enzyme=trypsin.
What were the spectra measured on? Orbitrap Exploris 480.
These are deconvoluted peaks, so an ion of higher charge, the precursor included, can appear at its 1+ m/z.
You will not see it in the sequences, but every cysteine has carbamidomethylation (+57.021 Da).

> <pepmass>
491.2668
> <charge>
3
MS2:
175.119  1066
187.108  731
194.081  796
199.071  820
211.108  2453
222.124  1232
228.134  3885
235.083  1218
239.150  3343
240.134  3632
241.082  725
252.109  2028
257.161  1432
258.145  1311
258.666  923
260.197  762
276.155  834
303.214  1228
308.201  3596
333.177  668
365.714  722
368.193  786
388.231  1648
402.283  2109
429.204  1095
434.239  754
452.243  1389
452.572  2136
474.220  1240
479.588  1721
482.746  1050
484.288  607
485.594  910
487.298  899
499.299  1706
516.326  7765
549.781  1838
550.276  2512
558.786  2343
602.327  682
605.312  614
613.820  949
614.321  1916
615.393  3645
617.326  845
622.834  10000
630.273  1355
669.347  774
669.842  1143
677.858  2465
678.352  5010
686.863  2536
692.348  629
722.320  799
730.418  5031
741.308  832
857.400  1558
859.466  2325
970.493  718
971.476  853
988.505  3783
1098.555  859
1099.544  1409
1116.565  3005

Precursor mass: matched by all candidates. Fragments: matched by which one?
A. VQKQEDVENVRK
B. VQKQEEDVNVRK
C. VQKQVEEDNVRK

Candidate B. Counting the matched b and y ions gives 12 for A, 18 for B and 11 for C.

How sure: 0.99
Explained peaks:
| m/z | ion |
|---|---|
| 303.214 | y2 |
| 402.283 | y3 |
| 516.326 | y4 |
| 258.666 | y4++ |
| 615.393 | y5 |
| 308.201 | y5++ |
| 730.418 | y6 |
| 365.714 | y6++ |
| 859.466 | y7 |
| 988.505 | y8 |
| 1116.565 | y9 |
| 558.786 | y9++ |
| 622.834 | y10++ |
| 686.863 | y11++ |
| 228.134 | b2 |
| 484.288 | b4 |
| 857.400 | b7 |
| 429.204 | b7++ |
| 499.299 | y4-NH3 |
| 970.493 | y8-H2O |
| 971.476 | y8-NH3 |
| 1098.555 | y9-H2O |
| 1099.544 | y9-NH3 |
| 549.781 | y9-H2O++ |
| 550.276 | y9-NH3++ |
| 614.321 | y10-NH3++ |
| 677.858 | y11-H2O++ |
| 678.352 | y11-NH3++ |
| 211.108 | b2-NH3 |
| 485.594 | prec-NH3+++ |
| 257.161 | int(QK) |